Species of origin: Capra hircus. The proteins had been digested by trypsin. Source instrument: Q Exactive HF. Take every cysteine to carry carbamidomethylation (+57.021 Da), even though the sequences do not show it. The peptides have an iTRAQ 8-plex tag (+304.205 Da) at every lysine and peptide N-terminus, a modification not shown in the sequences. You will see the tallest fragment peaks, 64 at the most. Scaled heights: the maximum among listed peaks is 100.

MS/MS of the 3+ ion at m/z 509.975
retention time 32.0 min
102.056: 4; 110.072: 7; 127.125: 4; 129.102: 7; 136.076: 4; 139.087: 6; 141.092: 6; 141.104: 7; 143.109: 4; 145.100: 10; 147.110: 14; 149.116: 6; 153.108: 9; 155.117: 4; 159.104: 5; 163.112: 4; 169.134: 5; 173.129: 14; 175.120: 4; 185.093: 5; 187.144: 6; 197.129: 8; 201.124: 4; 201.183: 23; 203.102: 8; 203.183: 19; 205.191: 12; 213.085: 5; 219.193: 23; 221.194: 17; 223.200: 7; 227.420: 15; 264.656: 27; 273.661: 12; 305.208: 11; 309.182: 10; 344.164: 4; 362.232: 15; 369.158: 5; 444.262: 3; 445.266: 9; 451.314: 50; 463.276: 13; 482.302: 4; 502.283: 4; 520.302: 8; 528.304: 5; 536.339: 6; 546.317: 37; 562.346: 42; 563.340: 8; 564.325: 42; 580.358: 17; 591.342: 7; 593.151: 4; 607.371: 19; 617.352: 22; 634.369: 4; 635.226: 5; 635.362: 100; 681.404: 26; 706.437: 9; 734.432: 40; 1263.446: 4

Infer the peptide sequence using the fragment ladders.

The precursor sits at m/z 509.975 with charge 3+, so the neutral mass is 1526.903 Da.

We read the y series from the C-terminus, starting from water plus a proton (19.018):
y1 451.314: +432.296 = K(+304.21)
y2 580.358: +129.044 = E
y3 681.404: +101.046 = T
Last y ion to whole peptide (MH+): 846.51 = a stretch of undetermined residues

b ions in order from the N-terminus, measured from a proton (1.007):
b1 362.232: +361.225 = G with the terminal +304.21
b2 463.276: +101.044 = T
b3 564.325: +101.049 = T
b4 635.362: +71.037 = A
b5 734.432: +99.070 = V

b 734.432 plus y 681.404 differs from the neutral mass plus two protons by 113.08 = L/I

With a calculated mass of 1526.913 Da, GTTAVLTEK is the matched peptide. The mass differences alone cannot distinguish L from I.

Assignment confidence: 0.99
Matched peaks: 102.056 (imm. E) | 203.102 (int(TT)) | 305.208 (tag ion) | 362.232 (b1) | 445.266 (b2-H2O) | 451.314 (y1) | 463.276 (b2) | 536.339 (a3) | 546.317 (b3-H2O) | 562.346 (y2-H2O) | 564.325 (b3) | 580.358 (y2) | 607.371 (a4) | 617.352 (b4-H2O) | 635.362 (b4) | 681.404 (y3) | 706.437 (a5) | 734.432 (b5)